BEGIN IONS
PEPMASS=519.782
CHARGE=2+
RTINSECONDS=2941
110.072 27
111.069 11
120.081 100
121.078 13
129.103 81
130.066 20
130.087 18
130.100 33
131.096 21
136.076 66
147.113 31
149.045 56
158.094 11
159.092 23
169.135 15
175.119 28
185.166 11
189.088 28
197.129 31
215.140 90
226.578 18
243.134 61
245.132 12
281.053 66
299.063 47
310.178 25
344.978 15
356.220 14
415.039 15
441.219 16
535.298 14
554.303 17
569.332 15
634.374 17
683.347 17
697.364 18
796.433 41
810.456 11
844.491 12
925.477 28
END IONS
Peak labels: 147.113 y_1 +K, 310.178 y_2 +Y, 441.219 y_3 +M, 554.303 y_4 +L, 683.347 y_5 +E, 796.433 y_6 +L, 925.477 y_7 +E, 243.134 b_2 +LE, 356.220 b_3 +L, 129.103 y_1-H2O, 130.087 y_1-NH3, 215.140 a_2, 136.076 immonium Y
Leading candidate: LELELMYK
Est. probability: 99%
Molecular formula: C48H79N9O14S; Share of listed intensity explained: 42%; Bonds covered: 7 of 7; Residues whose order the peaks leave open: none

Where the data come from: The biological source of the sample is Arabidopsis thaliana. The study asks how state transitions affect thylakoid protein turnover in Arabidopsis. In vivo 15N labelling was used to measure turnover rates in wild type Col-0 and in stn7-1 and tap38-1 knockout mutants, which are locked in State I and State II respectively. Only two wild-type runs, at labelling time points T0 and T1, are present here. Sample conditions: strain: Col-0; genotype: wild type; treatment: 15N metabolic labelling. Digestion enzyme: trypsin. Spectra were acquired by HCD fragmentation; the instrument was Orbitrap Exploris 240.